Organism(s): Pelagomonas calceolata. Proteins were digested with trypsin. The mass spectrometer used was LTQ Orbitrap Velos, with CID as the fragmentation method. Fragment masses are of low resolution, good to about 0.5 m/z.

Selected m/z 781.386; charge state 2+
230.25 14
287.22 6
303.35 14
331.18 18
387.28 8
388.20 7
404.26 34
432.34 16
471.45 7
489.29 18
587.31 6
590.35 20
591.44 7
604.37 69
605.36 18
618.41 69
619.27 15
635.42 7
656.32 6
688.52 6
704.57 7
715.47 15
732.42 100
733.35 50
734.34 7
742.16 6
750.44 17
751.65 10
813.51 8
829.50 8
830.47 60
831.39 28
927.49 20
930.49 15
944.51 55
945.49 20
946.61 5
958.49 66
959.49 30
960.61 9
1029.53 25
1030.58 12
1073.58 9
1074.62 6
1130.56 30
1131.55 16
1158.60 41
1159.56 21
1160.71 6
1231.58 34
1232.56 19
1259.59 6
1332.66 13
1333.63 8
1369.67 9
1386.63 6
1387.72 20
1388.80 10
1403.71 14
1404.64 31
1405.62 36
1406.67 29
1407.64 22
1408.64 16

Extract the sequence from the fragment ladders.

Precursor at m/z 781.386 and 2+, hence neutral mass 1560.757 Da.

y ladder, starting at 19.018 for water plus a proton, read from the C-terminus:
y? 404.26: +385.24 = a gap of unknown composition
y? 604.37: +200.11 = a mass that would fit A + E, or L/I + S, or T + V
y? 733.35: +128.98 = E
y? 830.47: +97.12 = P
y? 944.51: +114.04 = N
y? 1073.58: +129.07 = E
y? 1130.56: +56.98 = G
y? 1231.58: +101.02 = T
How far from the last y ion to MH+? 330.18 = T with the terminal +229.16

The b ions, taken from the N-terminus, build up from a proton (1.007):
b1 331.18: +330.17 = T with the terminal +229.16
b2 432.34: +101.16 = T
b3 489.29: +56.95 = G
b4 618.41: +129.12 = E
b5 732.42: +114.01 = N
b6 829.50: +97.08 = P
b7 958.49: +128.99 = E
b8 1029.53: +71.04 = A
b9 1158.60: +129.07 = E
b10 1259.59: +100.99 = T
b11 1387.72: +128.13 = Q
Last b ion to whole peptide (MH+, less water): 156.03 = R

This spectrum was matched to [TMT6plex]-TTGENPEAETQR, which has a computed mass of 1560.758 Da.

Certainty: 0.99
Peak assignments: 303.35: a1 or y2, 331.18: b1, 387.28: y3-NH3, 404.26: y3, 432.34: b2, 471.45: b3-H2O, 489.29: b3, 587.31: y5-NH3, 590.35: a4, 604.37: y5, 605.36: y5 isotope, 618.41: b4, 619.27: b4 isotope, 715.47: b5-NH3 or y6-H2O, 732.42: b5, 733.35: y6, 734.34: y6 isotope, 813.51: y7-NH3, 829.50: b6, 830.47: y7, 831.39: y7 isotope, 927.49: y8-NH3, 930.49: a7, 944.51: y8, 945.49: y8 isotope, 958.49: b7, 959.49: b7 isotope, 1029.53: b8, 1030.58: b8 isotope, 1073.58: y9, 1074.62: y9 isotope, 1130.56: y10, 1131.55: y10 isotope, 1158.60: b9, 1159.56: b9 isotope, 1231.58: y11, 1232.56: y11 isotope, 1259.59: b10, 1369.67: b11-H2O, 1387.72: b11, 1388.80: b11 isotope